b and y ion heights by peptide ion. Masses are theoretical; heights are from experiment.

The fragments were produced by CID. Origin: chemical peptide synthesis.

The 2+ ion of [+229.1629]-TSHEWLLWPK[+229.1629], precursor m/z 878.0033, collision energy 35
331.2179 ; intensité 3 "b1"
376.2757 ; intensité 20 "y1"
418.2499 ; intensité 4 "b2"
435.7190 ; intensité 2 "b5²⁺"
473.3285 ; intensité 100 "y2"
492.2610 ; intensité 3 "b6²⁺"
548.8030 ; intensité 1 "b7²⁺"
555.3088 ; intensité 10 "b3"
641.8427 ; intensité 6 "b8²⁺"
659.4078 ; intensité 31 "y3"
684.3514 ; intensité 25 "b4"
690.3691 ; intensité 3 "b9²⁺"
772.4919 ; intensité 18 "y4"
870.4307 ; intensité 5 "b5"
885.5759 ; intensité 5 "y5"
983.5148 ; intensité 34 "b6"
1071.6553 ; intensité 15 "y6"
1096.5989 ; intensité 59 "b7"
1200.6979 ; intensité 5 "y7"
1282.6782 ; intensité 39 "b8"
1337.7567 ; intensité 3 "y8"
1379.7310 ; intensité 1 "b9"
1424.7888 ; intensité 3 "y9"

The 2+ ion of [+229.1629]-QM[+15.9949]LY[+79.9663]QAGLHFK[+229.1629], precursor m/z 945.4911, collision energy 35
358.2288 ; intensité 29 "b1"
376.2757 ; intensité 100 "y1"
415.7579 ; intensité 3 "y5²⁺"
451.2765 ; intensité 3 "y6²⁺"
505.2642 ; intensité 18 "b2"
515.3058 ; intensité 4 "y7²⁺"
523.3442 ; intensité 61 "y2"
618.3483 ; intensité 12 "b3"
636.8206 ; intensité 3 "y8²⁺"
660.4031 ; intensité 60 "y3"
684.3226 ; intensité 7 "b9²⁺"
693.3627 ; intensité 1 "y9²⁺"
766.8803 ; intensité 8 "y10²⁺"
773.4871 ; intensité 21 "y4"
830.5086 ; intensité 65 "y5"
861.3779 ; intensité 54 "b4"
901.5457 ; intensité 68 "y6"
989.4365 ; intensité 17 "b5"
1029.6042 ; intensité 18 "y7"
1060.4736 ; intensité 28 "b6"
1117.4951 ; intensité 10 "b7"
1230.5791 ; intensité 37 "b8"
1272.6339 ; intensité 19 "y8"
1367.6381 ; intensité 36 "b9"
1385.7180 ; intensité 19 "y9"
1514.7064 ; intensité 32 "b10"
1532.7534 ; intensité 8 "y10"

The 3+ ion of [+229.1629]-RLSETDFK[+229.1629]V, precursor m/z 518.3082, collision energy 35
193.6393 ; intensité 1 "b1²⁺"
293.6974 ; intensité 1 "b3²⁺"
358.2186 ; intensité 10 "b4²⁺"
386.2713 ; intensité 5 "b1"
408.7425 ; intensité 4 "b5²⁺"
466.2560 ; intensité 100 "b6²⁺"
475.3441 ; intensité 11 "y2"
539.7902 ; intensité 2 "b7²⁺"
622.4125 ; intensité 39 "y3"
715.4300 ; intensité 1 "b4"
718.4191 ; intensité 3 "b8²⁺"
737.4395 ; intensité 4 "y4"
838.4872 ; intensité 5 "y5"
931.5046 ; intensité 3 "b6"

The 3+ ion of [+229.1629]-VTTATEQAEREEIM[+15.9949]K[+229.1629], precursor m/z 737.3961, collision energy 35
525.7944 ; intensité 33 "y6²⁺"
658.8540 ; intensité 33 "b10²⁺"
689.8635 ; intensité 67 "y9²⁺"
787.8966 ; intensité 33 "b12²⁺"
832.4614 ; intensité 33 "b6"
941.4749 ; intensité 100 "y14²⁺"

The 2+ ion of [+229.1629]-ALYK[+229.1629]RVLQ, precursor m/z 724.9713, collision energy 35
301.2073 ; intensité 9 "b1"
359.2289 ; intensité 2 "y3"
414.2914 ; intensité 6 "b2"
436.7976 ; intensité 2 "y5²⁺"
467.8099 ; intensité 2 "b4²⁺"
515.3300 ; intensité 6 "y4"
518.3292 ; intensité 4 "y6²⁺"
545.8605 ; intensité 28 "b5²⁺"
574.8713 ; intensité 13 "y7²⁺"
577.3547 ; intensité 7 "b3"
595.3947 ; intensité 36 "b6²⁺"
651.9368 ; intensité 100 "b7²⁺"
872.5879 ; intensité 7 "y5"
934.6126 ; intensité 4 "b4"
1035.6512 ; intensité 8 "y6"
1148.7354 ; intensité 10 "y7"
1189.7821 ; intensité 1 "b6"
1302.8662 ; intensité 3 "b7"

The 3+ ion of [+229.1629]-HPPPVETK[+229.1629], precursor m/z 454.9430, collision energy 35
232.6446 ; intensité 2 "b2²⁺"
239.1653 ; intensité 1 "y2²⁺"
281.1710 ; intensité 5 "b3²⁺"
367.2291 ; intensité 51 "b1"
376.2757 ; intensité 11 "y1"
379.2315 ; intensité 14 "b5²⁺"
401.7472 ; intensité 5 "y5²⁺"
443.7528 ; intensité 20 "b6²⁺"
450.2736 ; intensité 2 "y6²⁺"
464.2819 ; intensité 4 "b2"
477.3234 ; intensité 14 "y2"
494.2767 ; intensité 4 "b7²⁺"
498.8000 ; intensité 100 "y7²⁺"
606.3660 ; intensité 20 "y3"
705.4344 ; intensité 4 "y4"
757.4558 ; intensité 2 "b5"
802.4872 ; intensité 6 "y5"

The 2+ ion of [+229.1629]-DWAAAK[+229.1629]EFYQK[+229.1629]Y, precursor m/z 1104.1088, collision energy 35
345.1971 ; intensité 10 "b1"
531.2765 ; intensité 10 "b2"
539.3391 ; intensité 13 "y2"
551.3265 ; intensité 2 "b6²⁺"
602.3136 ; intensité 16 "b3"
615.8478 ; intensité 1 "b7²⁺"
667.3976 ; intensité 10 "y3"
673.3507 ; intensité 16 "b4"
689.3820 ; intensité 4 "b8²⁺"
732.4186 ; intensité 7 "y7²⁺"
744.3878 ; intensité 9 "b5"
767.9371 ; intensité 10 "y8²⁺"
770.9136 ; intensité 5 "b9²⁺"
803.4557 ; intensité 12 "y9²⁺"
830.4610 ; intensité 19 "y4"
834.9429 ; intensité 6 "b10²⁺"
838.9742 ; intensité 7 "y10²⁺"
932.0139 ; intensité 100 "y11²⁺"
977.5294 ; intensité 27 "y5"
1013.5719 ; intensité 89 "b11²⁺"
1106.5720 ; intensité 3 "y6"
1230.6884 ; intensité 23 "b7"
1377.7567 ; intensité 15 "b8"
1463.8298 ; intensité 15 "y7"
1534.8669 ; intensité 15 "y8"
1540.8201 ; intensité 12 "b9"
1605.9041 ; intensité 13 "y9"
1668.8787 ; intensité 11 "b10"
1676.9412 ; intensité 7 "y10"
1863.0205 ; intensité 10 "y11"

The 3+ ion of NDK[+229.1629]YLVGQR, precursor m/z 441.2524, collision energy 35
175.1190 ; intensité 6 "y1"
230.0771 ; intensité 15 "b2"
286.6794 ; intensité 4 "y5²⁺"
294.1712 ; intensité 23 "b3²⁺"
303.1775 ; intensité 3 "y2"
360.1990 ; intensité 48 "y3"
368.2110 ; intensité 8 "y6²⁺"
375.7028 ; intensité 55 "b4²⁺"
459.2674 ; intensité 100 "y4"
481.7791 ; intensité 49 "b6²⁺"
510.2898 ; intensité 3 "b7²⁺"
546.8400 ; intensité 13 "y7²⁺"
572.3515 ; intensité 46 "y5"
574.3191 ; intensité 19 "b8²⁺"
587.3350 ; intensité 24 "b3"
604.3535 ; intensité 2 "y8²⁺"
735.4148 ; intensité 10 "y6"
750.3984 ; intensité 6 "b4"

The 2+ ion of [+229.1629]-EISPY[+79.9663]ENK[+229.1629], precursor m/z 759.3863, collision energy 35
359.2128 ; intensité 43 "b1"
376.2757 ; intensité 10 "y1"
472.2969 ; intensité 47 "b2"
480.2255 ; intensité 3 "y5²⁺"
490.3187 ; intensité 15 "y2"
523.7415 ; intensité 2 "y6²⁺"
559.3289 ; intensité 77 "b3"
619.3613 ; intensité 4 "y3"
862.3909 ; intensité 4 "y4"
959.4437 ; intensité 100 "y5"
1028.4539 ; intensité 14 "b6"
1046.4757 ; intensité 64 "y6"
1142.4968 ; intensité 8 "b7"
1159.5598 ; intensité 18 "y7"

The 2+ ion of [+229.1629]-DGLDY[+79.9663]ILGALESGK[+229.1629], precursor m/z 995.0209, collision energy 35
345.1971 ; intensité 49 "b1"
376.2757 ; intensité 16 "y1"
402.2186 ; intensité 10 "b2"
433.2972 ; intensité 18 "y2"
502.3029 ; intensité 6 "y8²⁺"
515.3027 ; intensité 18 "b3"
520.3292 ; intensité 51 "y3"
558.8449 ; intensité 2 "y9²⁺"
630.3297 ; intensité 100 "b4"
649.3718 ; intensité 36 "y4"
737.8732 ; intensité 1 "y11²⁺"
762.4559 ; intensité 58 "y5"
794.4153 ; intensité 5 "y12²⁺"
822.9260 ; intensité 1 "y13²⁺"
833.4930 ; intensité 27 "y6"
873.3593 ; intensité 38 "b5"
890.5145 ; intensité 100 "y7"
986.4434 ; intensité 37 "b6"
1003.5985 ; intensité 40 "y8"
1099.5275 ; intensité 59 "b7"
1116.6826 ; intensité 19 "y9"
1156.5488 ; intensité 25 "b8"
1227.5859 ; intensité 44 "b9"
1340.6700 ; intensité 20 "b10"
1359.7123 ; intensité 51 "y10"
1469.7126 ; intensité 21 "b11"
1474.7391 ; intensité 13 "y11"
1556.7446 ; intensité 2 "b12"
1587.8232 ; intensité 4 "y12"
1613.7661 ; intensité 3 "b13"
1644.8447 ; intensité 47 "y13"

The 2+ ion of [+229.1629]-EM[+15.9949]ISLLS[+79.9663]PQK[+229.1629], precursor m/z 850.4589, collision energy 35
359.2128 ; intensité 5 "b1"
376.2757 ; intensité 26 "y1"
497.7804 ; intensité 2 "y6²⁺"
504.3343 ; intensité 3 "y2"
506.2482 ; intensité 5 "b2"
541.2964 ; intensité 1 "y7²⁺"
601.3871 ; intensité 100 "y3"
619.3323 ; intensité 10 "b3"
671.3561 ; intensité 3 "y9²⁺"
706.3643 ; intensité 5 "b4"
768.3854 ; intensité 8 "y4"
819.4484 ; intensité 67 "b5"
881.4695 ; intensité 3 "y5"
932.5324 ; intensité 12 "b6"
994.5536 ; intensité 2 "y6"
1081.5856 ; intensité 7 "y7"
1099.5308 ; intensité 2 "b7"
1194.6697 ; intensité 2 "y8"
1196.5835 ; intensité 4 "b8"
1324.6421 ; intensité 6 "b9"
1341.7051 ; intensité 3 "y9"

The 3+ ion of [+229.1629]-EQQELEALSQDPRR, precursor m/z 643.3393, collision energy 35
214.6400 ; intensité 100 "y3²⁺"
272.1535 ; intensité 11 "y4²⁺"
331.2201 ; intensité 5 "y2"
359.2128 ; intensité 5 "b1"
379.6988 ; intensité 4 "y6²⁺"
428.2728 ; intensité 29 "y3"
436.2408 ; intensité 4 "y7²⁺"
471.7594 ; intensité 30 "y8²⁺"
487.2714 ; intensité 9 "b2"
536.2807 ; intensité 3 "y9²⁺"
543.2997 ; intensité 5 "y4"
592.8228 ; intensité 29 "y10²⁺"
615.3300 ; intensité 15 "b3"
657.3441 ; intensité 1 "y11²⁺"
671.3583 ; intensité 5 "y5"
721.3734 ; intensité 2 "y12²⁺"
744.3726 ; intensité 55 "b4"
758.3904 ; intensité 15 "y6"
785.4026 ; intensité 8 "y13²⁺"
857.4566 ; intensité 17 "b5"
871.4744 ; intensité 5 "y7"
877.4495 ; intensité 30 "b13²⁺"
942.5115 ; intensité 4 "y8"
986.4992 ; intensité 25 "b6"
1057.5364 ; intensité 21 "b7"
1071.5542 ; intensité 1 "y9"
1170.6204 ; intensité 9 "b8"
1257.6525 ; intensité 2 "b9"
1385.7109 ; intensité 1 "b10"
1500.7379 ; intensité 62 "b11"